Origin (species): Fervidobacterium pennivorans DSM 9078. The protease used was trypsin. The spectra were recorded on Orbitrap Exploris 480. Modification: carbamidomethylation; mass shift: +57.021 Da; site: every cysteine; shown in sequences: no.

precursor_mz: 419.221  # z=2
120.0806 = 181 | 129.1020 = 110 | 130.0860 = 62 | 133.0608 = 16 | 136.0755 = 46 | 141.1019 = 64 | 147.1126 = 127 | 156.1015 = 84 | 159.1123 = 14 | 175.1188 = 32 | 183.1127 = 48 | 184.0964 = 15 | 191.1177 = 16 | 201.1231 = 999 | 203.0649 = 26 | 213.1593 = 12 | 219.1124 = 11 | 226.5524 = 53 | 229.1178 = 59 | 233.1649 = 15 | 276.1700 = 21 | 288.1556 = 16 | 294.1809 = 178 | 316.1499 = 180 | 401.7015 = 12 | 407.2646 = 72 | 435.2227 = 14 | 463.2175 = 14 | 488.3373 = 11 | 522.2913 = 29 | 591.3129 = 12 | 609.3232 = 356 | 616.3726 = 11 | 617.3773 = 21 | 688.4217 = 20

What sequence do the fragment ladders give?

The precursor is at m/z 419.221, its charge is 2+, and its neutral mass is 836.427 Da.

y ions read from the C-terminal end; the starting point is water plus a proton (19.018):
y1 147.1126: +128.0948 = K
y2 294.1809: +147.0683 = F
y3 407.2646: +113.0837 = L/I
y4 522.2913: +115.0267 = D
y5 609.3232: +87.0319 = S
Step from the last y ion to MH+: 228.11 = a mass that would fit D + L/I, or E + V, or M + P

We read the b series from the N-terminus, starting from a proton (1.007):
b2 229.1178: +228.1105 = a mass that would fit D + L/I, or E + V, or M + P
b3 316.1499: +87.0321 = S

Result: <228.1105>SDLFK, incomplete where a mass is shown. L stands for leucine or isoleucine, which have the same mass.

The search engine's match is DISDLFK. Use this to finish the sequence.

- DI: calculated 228.111, observed 228.1105
Peptide mass: 836.428 Da (calculated).

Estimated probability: 0.99
Identified fragments: 201.1231: a2 | 609.3232: y5 | 120.0806: imm F | 316.1499: b3 | 294.1809: y2 | 147.1126: y1 | 129.1020: y1-H2O | 407.2646: y3 | 130.0860: y1-NH3 | 229.1178: b2 | 522.2913: y4 | 203.0649: internal SD | 276.1700: y2-H2O | 288.1556: a3 | 463.2175: internal SDLF | 591.3129: y5-H2O